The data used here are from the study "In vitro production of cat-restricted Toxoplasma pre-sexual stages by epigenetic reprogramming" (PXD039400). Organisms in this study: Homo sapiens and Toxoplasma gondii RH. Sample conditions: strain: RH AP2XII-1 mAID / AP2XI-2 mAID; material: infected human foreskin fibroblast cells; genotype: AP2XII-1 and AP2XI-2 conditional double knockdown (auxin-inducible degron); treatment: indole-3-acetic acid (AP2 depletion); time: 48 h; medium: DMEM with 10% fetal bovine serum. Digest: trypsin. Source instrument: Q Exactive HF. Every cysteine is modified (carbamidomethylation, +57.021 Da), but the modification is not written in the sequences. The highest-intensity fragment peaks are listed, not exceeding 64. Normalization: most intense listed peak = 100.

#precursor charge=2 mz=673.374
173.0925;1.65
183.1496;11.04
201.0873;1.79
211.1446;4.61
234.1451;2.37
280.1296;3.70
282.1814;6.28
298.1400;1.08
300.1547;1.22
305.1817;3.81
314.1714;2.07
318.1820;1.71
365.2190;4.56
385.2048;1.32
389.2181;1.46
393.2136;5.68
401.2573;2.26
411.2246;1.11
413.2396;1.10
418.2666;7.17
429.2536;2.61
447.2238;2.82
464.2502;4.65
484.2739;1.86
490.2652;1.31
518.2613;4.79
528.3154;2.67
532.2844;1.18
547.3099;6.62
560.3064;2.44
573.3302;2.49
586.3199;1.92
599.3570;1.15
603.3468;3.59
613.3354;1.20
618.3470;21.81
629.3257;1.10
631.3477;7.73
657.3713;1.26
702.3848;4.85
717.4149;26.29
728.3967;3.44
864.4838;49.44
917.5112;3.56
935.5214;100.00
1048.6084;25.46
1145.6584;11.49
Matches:
  EAPIAFVAELASK - high, 99%
Formula: C62H100N14O19 | Intensity explained: 89% | Bonds covered: 10 of 12 | From protein: Protein disulfide-isomerase (BN1205_009420, A0A0F7UU04) | Protein positions: 151-163
Assignments: {"234.1451": "y2", "305.1817": "y3", "418.2666": "y4", "547.3099": "y5", "618.3470": "y6", "717.4149": "y7", "864.4838": "y8", "935.5214": "y9", "1048.6084": "y10", "1145.6584": "y11", "573.3302": "y11++", "201.0873": "b2", "298.1400": "b3", "411.2246": "b4", "629.3257": "b6", "728.3967": "b7", "917.5112": "y9-H2O", "280.1296": "b3-H2O", "393.2136": "b4-H2O", "464.2502": "b5-H2O", "173.0925": "a2", "183.1496": "PI-CO internal", "211.1446": "PI internal", "282.1814": "API internal", "300.1547": "VAE internal", "314.1714": "AEL internal", "318.1820": "AFV internal", "389.2181": "AFVA internal", "413.2396": "VAEL internal", "429.2536": "PIAF internal", "447.2238": "FVAE internal", "528.3154": "PIAFV internal", "599.3570": "PIAFVA internal"}